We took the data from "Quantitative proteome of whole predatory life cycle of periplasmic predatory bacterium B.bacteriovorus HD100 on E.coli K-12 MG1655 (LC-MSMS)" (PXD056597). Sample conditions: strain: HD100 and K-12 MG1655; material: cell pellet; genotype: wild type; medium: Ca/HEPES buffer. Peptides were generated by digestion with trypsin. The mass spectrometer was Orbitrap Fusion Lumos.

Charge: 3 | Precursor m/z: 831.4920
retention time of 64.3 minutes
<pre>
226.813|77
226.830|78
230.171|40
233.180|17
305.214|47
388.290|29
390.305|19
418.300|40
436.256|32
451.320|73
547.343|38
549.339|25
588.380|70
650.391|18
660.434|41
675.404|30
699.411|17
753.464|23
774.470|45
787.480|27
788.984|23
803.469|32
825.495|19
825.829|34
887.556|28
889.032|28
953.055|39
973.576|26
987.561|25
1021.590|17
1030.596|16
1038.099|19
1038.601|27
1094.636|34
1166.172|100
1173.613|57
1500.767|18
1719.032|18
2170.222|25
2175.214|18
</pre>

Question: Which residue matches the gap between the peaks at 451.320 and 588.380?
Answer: Gap of 137.060 observed, consistent with residue mass 137.059 for histidine (H).

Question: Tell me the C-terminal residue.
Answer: Residue: lysine (K).

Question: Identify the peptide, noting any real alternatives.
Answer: (tmtpro)-IEQVIK(tmtpro)GEAEAQHK(tmtpro) 99%

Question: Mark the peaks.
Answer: 305.214 is tag ion | 390.305 is a1 | 418.300 is b1 | 451.320 is y1 | 547.343 is b2 | 588.380 is y2 | 660.434 is b6++ | 675.404 is b3 | 699.411 is y3-NH3 | 753.464 is b8++ | 774.470 is b4 | 787.480 is y4 | 788.984 is b9++ | 803.469 is y9++ | 825.495 is precursor-H2O+++ | 825.829 is precursor-NH3+++ | 887.556 is b5 | 889.032 is b11++ | 953.055 is b12++ | 973.576 is y12++ | 987.561 is y6 | 1021.590 is b13++ | 1038.099 is y13++ | 1038.601 is y13++ isotope | 1173.613 is y8 | 1719.032 is y10

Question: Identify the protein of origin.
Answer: Flagellar protein FliL (B9G79_02800, A0A1Z3ND25), residues 61 to 74 (other genes whose proteins hold it: 1).

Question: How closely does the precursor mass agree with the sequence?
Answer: The theoretical m/z is 831.4933, which gives an error of -1.5 ppm.

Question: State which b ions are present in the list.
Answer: b1, b2, b3, b4, b5, b6, b8, b9, b11, b12 and b13.